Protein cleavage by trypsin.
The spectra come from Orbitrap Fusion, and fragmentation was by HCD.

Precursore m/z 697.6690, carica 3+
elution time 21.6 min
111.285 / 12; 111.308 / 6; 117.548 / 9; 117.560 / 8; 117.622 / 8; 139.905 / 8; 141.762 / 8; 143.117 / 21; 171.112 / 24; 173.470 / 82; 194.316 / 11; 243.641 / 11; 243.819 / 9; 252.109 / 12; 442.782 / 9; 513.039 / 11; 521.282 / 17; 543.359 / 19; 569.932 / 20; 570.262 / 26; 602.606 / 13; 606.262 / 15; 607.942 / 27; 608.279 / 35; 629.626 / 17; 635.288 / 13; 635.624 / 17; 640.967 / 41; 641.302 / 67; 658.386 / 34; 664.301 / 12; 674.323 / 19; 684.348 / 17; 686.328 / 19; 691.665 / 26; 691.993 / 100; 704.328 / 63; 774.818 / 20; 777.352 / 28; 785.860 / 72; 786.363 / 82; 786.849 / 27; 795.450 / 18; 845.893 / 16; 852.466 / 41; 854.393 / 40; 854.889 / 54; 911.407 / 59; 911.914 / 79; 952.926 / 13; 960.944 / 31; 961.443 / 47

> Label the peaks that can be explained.
| m/z | ion |
|---|---|
| 543.359 | y5 |
| 658.386 | y6 |
| 795.450 | y7 |
| 852.466 | y8 |
| 704.328 | y13^2 |
| 785.860 | y14^2 |
| 854.393 | y15^2 |
| 911.407 | y16^2 |
| 607.942 | y16^3 |
| 960.944 | y17^2 |
| 640.967 | y17^3 |
| 171.112 | b2 |
| 521.282 | b5 |
| 684.348 | b6 |
| 774.818 | b14^2 |
| 777.352 | y14-17^2 |
| 143.117 | a2 |
| 691.665 | p-18^3 |
| 691.993 | p-17^3 |
| 252.109 | int(NH) |
| 608.279 | y16^3+i |
| 641.302 | y17^3+i |
| 786.363 | y14^2+i |
| 854.889 | y15^2+i |
| 911.914 | y16^2+i |
| 961.443 | y17^2+i |

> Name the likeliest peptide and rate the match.
1) AVVNHYGC(+57.02)NSHGHDVVLGR [99%]